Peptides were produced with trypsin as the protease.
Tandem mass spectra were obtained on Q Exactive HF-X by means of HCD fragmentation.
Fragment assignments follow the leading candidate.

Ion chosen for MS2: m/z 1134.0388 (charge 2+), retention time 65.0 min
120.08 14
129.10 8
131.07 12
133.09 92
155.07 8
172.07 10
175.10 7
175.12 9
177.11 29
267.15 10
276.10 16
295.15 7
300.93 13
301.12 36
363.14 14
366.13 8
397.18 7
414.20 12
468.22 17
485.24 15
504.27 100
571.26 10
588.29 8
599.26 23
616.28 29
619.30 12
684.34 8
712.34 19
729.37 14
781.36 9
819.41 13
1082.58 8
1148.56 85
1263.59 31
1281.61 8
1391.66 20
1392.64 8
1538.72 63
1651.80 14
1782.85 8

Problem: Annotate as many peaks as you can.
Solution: y1 (175.12), y4 (504.27), y5 (619.30), y7 (819.41), y10 (1148.56), y11 (1263.59), y12 (1391.66), y13 (1538.72), y14 (1651.80), y15 (1782.85), b2 (172.07), b3 (301.12), b4 (414.20), b5 (485.24), b6 (616.28), b7 (729.37), b4-NH3 (397.18), b5-NH3 (468.22), b6-NH3 (599.26), b7-NH3 (712.34), a6 (588.29), imm F (120.08)

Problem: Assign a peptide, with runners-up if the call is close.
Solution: GNEIAMIFQDPMTSLDPTMR
Chance of being right: 98%

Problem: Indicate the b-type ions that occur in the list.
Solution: b2, b3, b4, b5, b6 and b7.

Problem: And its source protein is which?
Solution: ABC transporter ATP-binding protein (KIJ07_01300, A0ABS7V1N6, Leuconostoc gelidum), residues 91 to 110 (shared; other genes: 1).

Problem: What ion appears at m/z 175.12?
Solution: At m/z 175.12: y1, corresponding to the last residue (R), charge 1+.